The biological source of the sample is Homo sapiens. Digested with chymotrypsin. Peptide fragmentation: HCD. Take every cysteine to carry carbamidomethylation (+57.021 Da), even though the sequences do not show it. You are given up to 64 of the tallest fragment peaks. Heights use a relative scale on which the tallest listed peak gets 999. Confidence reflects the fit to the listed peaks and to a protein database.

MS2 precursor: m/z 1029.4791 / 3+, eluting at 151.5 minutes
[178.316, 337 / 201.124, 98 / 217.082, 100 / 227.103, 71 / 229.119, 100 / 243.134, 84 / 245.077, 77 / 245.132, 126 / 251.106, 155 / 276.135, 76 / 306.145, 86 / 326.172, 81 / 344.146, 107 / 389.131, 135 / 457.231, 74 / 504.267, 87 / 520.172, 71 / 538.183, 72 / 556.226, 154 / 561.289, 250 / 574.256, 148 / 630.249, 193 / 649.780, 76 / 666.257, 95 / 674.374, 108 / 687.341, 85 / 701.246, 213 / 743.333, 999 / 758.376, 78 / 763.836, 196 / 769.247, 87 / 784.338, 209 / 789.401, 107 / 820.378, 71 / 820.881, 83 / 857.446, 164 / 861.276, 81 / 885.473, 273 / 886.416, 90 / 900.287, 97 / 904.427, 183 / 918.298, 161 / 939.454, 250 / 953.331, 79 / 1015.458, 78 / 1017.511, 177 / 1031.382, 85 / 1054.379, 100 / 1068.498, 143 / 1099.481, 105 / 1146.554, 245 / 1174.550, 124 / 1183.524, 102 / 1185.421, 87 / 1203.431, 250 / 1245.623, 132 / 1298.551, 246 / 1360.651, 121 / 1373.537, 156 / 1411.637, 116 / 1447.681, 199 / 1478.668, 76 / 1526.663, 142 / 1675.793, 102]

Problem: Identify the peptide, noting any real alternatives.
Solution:
- DGRDGELPVEDDIDLSDVELDDLGKDEL (99%)

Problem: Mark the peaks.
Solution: 504.267: y4, 561.289: y5, 674.374: y6, 789.401: y7, 904.427: y8, 1017.511: y9, 1146.554: y10, 1245.623: y11, 1360.651: y12, 1447.681: y13, 1675.793: y15, 251.106: b5^2+, 630.249: b6, 743.333: b7, 939.454: b9, 1068.498: b10, 1183.524: b11, 1298.551: b12, 649.780: b12^2+, 1411.637: b13, 1526.663: b14, 763.836: b14^2+, 820.378: b15^2+, 243.134: y2-H2O, 886.416: y8-H2O, 201.124: internal-LS, 217.082: internal-ED-CO, 229.119: internal-VE, 245.077: internal-ED, 326.172: internal-PVE, 344.146: internal-VED, 457.231: internal-DIDL, 556.226: internal-PVEDD, 820.881: b15^2+ isotope